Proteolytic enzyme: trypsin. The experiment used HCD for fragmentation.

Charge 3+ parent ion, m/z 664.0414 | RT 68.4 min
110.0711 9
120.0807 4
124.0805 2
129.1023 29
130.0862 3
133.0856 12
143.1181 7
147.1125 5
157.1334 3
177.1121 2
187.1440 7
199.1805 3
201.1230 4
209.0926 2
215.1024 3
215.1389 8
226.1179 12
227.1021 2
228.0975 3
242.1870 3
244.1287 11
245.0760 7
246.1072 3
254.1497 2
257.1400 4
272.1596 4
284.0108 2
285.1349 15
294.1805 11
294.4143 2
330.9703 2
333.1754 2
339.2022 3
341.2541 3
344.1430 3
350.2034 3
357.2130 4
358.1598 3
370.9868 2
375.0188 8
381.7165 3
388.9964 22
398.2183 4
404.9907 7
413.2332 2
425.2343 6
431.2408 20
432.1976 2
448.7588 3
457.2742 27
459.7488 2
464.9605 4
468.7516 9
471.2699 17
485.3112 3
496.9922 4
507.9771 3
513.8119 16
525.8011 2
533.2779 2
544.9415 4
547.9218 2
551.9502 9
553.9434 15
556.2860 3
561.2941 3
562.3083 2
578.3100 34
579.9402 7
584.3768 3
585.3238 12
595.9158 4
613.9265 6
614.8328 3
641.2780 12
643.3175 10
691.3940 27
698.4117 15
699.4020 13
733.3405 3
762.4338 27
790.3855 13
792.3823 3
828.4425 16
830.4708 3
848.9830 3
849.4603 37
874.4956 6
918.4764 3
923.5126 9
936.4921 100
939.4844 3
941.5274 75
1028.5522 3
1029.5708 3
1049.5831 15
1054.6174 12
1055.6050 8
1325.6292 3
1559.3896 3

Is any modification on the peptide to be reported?
No, there is none to report.

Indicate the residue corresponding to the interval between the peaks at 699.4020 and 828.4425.
Measured gap 129.0405 versus residue mass 129.0426: a match to glutamate (E).

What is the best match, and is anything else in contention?
DKLKVDELISSAIFHFK (prob. 99%)

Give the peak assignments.
110.0711 → imm H
120.0807 → imm F
129.1023 → y1-H2O+
130.0862 → y1-NH3+
147.1125 → y1+
201.1230 → int. IS
215.1024 → int. VD
226.1179 → b2-H2O+
227.1021 → b2-NH3+
228.0975 → int. SSA-H2O
242.1870 → int. KL
244.1287 → b2+
245.0760 → int. DE
246.1072 → int. SSA
254.1497 → int. SAI-H2O
257.1400 → int. FH-CO
272.1596 → int. SAI
285.1349 → int. FH
294.1805 → y2+
339.2022 → b3-H2O+
341.2541 → int. LKV
344.1430 → int. VDE
350.2034 → b6++
357.2130 → b3+
358.1598 → int. DEL
381.7165 → y6++
398.2183 → int. IFH
425.2343 → y7++
431.2408 → y3+
459.7488 → y8-H2O++
468.7516 → y8++
471.2699 → b8++
485.3112 → b4+
578.3100 → y4+
584.3768 → b5+
614.8328 → b11++
691.3940 → y5+
699.4020 → b6+
762.4338 → y6+
828.4425 → b7+
849.4603 → y7+
918.4764 → y8-H2O+
923.5126 → b8-H2O+
936.4921 → y8+
941.5274 → b8+
1049.5831 → y9+
1054.6174 → b9+

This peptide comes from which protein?
Interferon-induced protein with tetratricopeptide repeats 5 (IFIT5, Q13325), residues 312 to 328.